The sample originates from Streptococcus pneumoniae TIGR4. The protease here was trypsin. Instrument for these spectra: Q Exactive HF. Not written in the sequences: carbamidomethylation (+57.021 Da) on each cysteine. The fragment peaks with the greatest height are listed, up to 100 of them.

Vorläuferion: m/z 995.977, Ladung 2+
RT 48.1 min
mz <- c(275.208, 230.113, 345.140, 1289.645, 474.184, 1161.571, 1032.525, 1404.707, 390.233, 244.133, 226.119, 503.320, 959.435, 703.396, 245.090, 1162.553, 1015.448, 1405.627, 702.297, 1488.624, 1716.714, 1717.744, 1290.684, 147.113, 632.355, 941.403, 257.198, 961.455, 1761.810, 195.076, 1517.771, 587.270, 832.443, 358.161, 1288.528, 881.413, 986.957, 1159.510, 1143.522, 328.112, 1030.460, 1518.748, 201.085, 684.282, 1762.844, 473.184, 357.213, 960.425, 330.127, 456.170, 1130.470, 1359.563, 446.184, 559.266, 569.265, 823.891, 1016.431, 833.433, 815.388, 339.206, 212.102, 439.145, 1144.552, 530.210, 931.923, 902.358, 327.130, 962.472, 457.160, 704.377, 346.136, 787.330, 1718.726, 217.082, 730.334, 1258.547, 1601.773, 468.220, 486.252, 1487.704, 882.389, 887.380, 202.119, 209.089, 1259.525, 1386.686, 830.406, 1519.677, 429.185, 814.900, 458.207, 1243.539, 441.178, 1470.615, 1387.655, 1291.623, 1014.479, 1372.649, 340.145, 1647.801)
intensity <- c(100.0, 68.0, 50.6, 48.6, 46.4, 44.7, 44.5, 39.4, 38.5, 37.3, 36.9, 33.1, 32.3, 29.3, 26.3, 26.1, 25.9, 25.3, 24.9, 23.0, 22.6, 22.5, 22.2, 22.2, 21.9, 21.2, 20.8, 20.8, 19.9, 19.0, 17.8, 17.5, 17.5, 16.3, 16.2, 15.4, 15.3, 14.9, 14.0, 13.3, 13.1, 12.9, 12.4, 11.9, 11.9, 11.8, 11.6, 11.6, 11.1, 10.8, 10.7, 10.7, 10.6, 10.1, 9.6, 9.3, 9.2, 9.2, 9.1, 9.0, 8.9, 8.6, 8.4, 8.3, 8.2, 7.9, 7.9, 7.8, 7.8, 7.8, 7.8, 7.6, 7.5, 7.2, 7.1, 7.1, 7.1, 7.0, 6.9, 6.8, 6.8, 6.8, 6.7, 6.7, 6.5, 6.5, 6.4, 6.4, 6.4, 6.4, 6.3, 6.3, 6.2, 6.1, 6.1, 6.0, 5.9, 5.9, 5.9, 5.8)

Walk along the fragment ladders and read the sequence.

Precursor record: m/z 995.977 | charge 2+ | neutral mass 1989.939 Da.

Beginning at water plus a proton (19.018), read the y ions from the C-terminus:
y1 147.113: +128.095 = K
y2 275.208: +128.095 = K
y3 390.233: +115.025 = D
y4 503.320: +113.087 = L/I
y5 632.355: +129.035 = E
y6 703.396: +71.041 = A
y7 832.443: +129.047 = E
y9 1032.525: +200.082 = a gap (could be A + E, in either order)
y10 1161.571: +129.046 = E
y12 1404.707: +243.136 = a gap (could be D + K, or R + S, in either order)
Last y ion to whole peptide (MH+): 586.24 = unidentified residues

Take a proton (1.007) as the start and read the b series from the N-terminus:
b2 230.113: +229.106 = a gap (could be Q + T, in either order)
b3 345.140: +115.027 = D
b4 474.184: +129.044 = E
b5 587.270: +113.086 = L/I
b6 702.297: +115.027 = D
b8 959.435: +257.138 = a gap (could be E + K, or R + T, in either order)
b9 1030.460: +71.025 = A
b10 1159.510: +129.050 = E
b ion 1488.624: +329.114 = unidentified residues

Joining the ladders at b 702.297 and y 1161.571: 128.09 = K

These steps get as far as <229.106>DELDKEAEEAELDKK, leaving the gaps open. L stands for leucine or isoleucine, which have the same mass.

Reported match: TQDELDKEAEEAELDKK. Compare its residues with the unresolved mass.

The gap of 229.106 is TQ, calculated 229.106.
Its calculated mass is 1989.938 Da, and the precursor gives 1989.939.

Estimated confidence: near certain
Explained peaks: 275.208 -> y2, 230.113 -> b2, 345.140 -> b3, 1289.645 -> y11, 474.184 -> b4, 1161.571 -> y10, 1032.525 -> y9, 1404.707 -> y12, 390.233 -> y3, 503.320 -> y4, 959.435 -> b8, 703.396 -> y6, 702.297 -> b6, 1488.624 -> b13, 1716.714 -> b15, 147.113 -> y1, 632.355 -> y5, 941.403 -> b8-H2O, 257.198 -> y2-H2O, 1761.810 -> y15, 1517.771 -> y13, 587.270 -> b5, 832.443 -> y7, 358.161 -> DEL internal, 1288.528 -> b11, 881.413 -> y15^2+, 986.957 -> precursor-H2O^2+, 1159.510 -> b10, 328.112 -> b3-NH3, 1030.460 -> b9, 201.085 -> EA internal, 684.282 -> b6-H2O, 473.184 -> DELD internal, 357.213 -> LDK internal, 330.127 -> EAE internal, 456.170 -> b4-H2O, 569.265 -> b5-H2O, 815.388 -> y14-NH3^2+, 212.102 -> b2-H2O, 1144.552 -> y10-NH3, 327.130 -> b3-H2O, 457.160 -> b4-NH3, 486.252 -> ELDK internal, 202.119 -> a2, 1386.686 -> y12-H2O, 814.900 -> y14-H2O^2+, 1470.615 -> b13-H2O, 1387.655 -> y12-NH3